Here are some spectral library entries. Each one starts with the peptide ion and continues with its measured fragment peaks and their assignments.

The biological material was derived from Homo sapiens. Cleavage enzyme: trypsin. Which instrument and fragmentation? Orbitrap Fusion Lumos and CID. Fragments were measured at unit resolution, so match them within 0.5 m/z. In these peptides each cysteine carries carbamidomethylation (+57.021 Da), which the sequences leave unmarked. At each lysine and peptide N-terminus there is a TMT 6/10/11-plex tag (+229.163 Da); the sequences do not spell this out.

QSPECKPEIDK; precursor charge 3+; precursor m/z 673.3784
230.20 | 15 / 247.22 | 2 / 330.31 | 5 [a1] / 358.29 | 19 [b1] / 359.27 | 2 [b1+i] / 375.33 | 1
376.31 | 41 [y1] / 377.32 | 2 [y1+i] / 417.35 | 5 [a2] / 442.35 | 2 / 445.34 | 17 [b2] / 491.41 | 8 [y2]
518.38 | 3 / 531.45 | 3 / 535.84 | 2 / 549.53 | 3 / 571.45 | 8 / 580.96 | 18
586.20 | 2 / 587.34 | 2 / 591.17 | 2 / 594.35 | 3 [y6(2+)] / 594.97 | 54 / 604.46 | 18 [y3]
605.50 | 2 [y3+i] / 620.95 | 8 / 621.90 | 6 / 629.54 | 2 / 635.85 | 8 / 637.34 | 2
640.55 | 2 / 641.45 | 38 / 642.35 | 1 / 643.28 | 11 [b7(2+)] / 644.21 | 2 / 651.94 | 2
655.55 | 4 / 656.39 | 16 / 661.62 | 4 / 663.57 | 5 / 664.46 | 8 / 665.82 | 2
667.65 | 13 [p-H2O(3+)] / 694.04 | 4 / 699.14 | 2 / 707.93 | 28 [b8(2+)] / 708.68 | 3 / 733.52 | 2 [y4]
743.49 | 1 / 744.46 | 4 / 750.45 | 2 / 752.68 | 2 / 764.58 | 8 [b9(2+)] / 773.15 | 3
777.60 | 2 / 785.57 | 2 / 787.64 | 42 [y9(2+)] / 812.81 | 4 / 813.68 | 2 / 815.61 | 3
822.06 | 69 [b10(2+)] / 823.39 | 3 / 829.82 | 2 / 830.82 | 93 [y10(2+)] / 831.59 | 20 / 832.45 | 2
848.56 | 4 / 851.45 | 2 / 852.62 | 3 / 877.33 | 2 / 886.40 | 10 / 887.27 | 1
895.09 | 26 / 904.48 | 2 / 913.24 | 2 / 921.95 | 15 / 922.66 | 10 / 923.76 | 12
930.84 | 100 / 931.86 | 72 / 932.60 | 49 / 942.56 | 4 / 972.56 | 2 / 1030.65 | 2
1031.65 | 2 / 1070.75 | 2 / 1141.66 | 2 / 1187.81 | 1 [y6] / 1188.75 | 2 [b6] / 1198.76 | 3
1285.64 | 3 [b7] / 1415.88 | 2 / 1416.88 | 1 / 1484.81 | 2 / 1485.85 | 4 / 1487.77 | 2
1488.86 | 2 / 1503.90 | 2 / 1701.89 | 2 / 1709.86 | 2
Assignment confidence: 0.99